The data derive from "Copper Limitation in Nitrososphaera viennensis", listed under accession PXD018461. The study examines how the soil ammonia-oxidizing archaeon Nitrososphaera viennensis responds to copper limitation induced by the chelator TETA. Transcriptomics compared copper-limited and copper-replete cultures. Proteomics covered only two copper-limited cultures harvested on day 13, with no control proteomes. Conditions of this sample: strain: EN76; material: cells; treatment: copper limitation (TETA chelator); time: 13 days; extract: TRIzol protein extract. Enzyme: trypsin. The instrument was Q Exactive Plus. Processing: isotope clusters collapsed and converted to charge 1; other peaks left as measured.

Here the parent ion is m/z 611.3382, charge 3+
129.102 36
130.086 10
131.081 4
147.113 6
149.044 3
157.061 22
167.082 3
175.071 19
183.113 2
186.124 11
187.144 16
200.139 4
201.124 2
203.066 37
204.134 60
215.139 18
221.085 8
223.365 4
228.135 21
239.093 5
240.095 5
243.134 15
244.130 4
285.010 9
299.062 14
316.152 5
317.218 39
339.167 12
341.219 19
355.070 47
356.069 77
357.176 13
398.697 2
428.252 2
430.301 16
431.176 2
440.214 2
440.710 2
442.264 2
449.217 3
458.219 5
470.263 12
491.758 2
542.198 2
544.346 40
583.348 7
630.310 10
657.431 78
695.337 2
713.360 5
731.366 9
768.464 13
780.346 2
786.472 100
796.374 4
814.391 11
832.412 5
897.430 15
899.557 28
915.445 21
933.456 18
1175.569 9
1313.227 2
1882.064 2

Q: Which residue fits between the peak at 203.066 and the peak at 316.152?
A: The gap is 113.086, which matches leucine or isoleucine (L/I), residue mass 113.084.

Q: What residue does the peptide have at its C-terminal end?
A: K, lysine.

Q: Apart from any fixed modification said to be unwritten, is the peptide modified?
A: Nope.

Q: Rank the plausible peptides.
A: SDLDKATTTLELNLLGK (prob. 0.99)

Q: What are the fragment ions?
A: y7 at 786.472, y6 at 657.431, y2 at 204.134, y5 at 544.346, y3 at 317.218, b2 at 203.066, y1-18 at 129.102, y8 at 899.557, int(LN) at 228.135, b9-18 at 915.445, a2 at 175.071, int(LNL) at 341.219, int(TL) at 215.139, b9 at 933.456, y4 at 430.301, int(TL-28) at 187.144, int(LE) at 243.134, b7-18^2 at 357.176, y7-18 at 768.464, int(LELN) at 470.263, y2-18 at 186.124, b8-18 at 814.391, b6 at 630.310, y1-17 at 130.086, y1 at 147.113, b3 at 316.152, b8 at 832.412, int(KA) at 200.139, int(DK) at 244.130, int(LDKA) at 428.252, b4 at 431.176

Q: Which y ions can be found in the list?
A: y1, y2, y3, y4, y5, y6, y7 and y8.

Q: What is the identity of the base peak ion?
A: Identity of m/z 786.472: y7 - the last 7 residues (ELNLLGK), charge 1+.

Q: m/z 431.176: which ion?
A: The annotation at m/z 431.176 is b4, which stands for the first 4 residues (SDLD), charge 1+.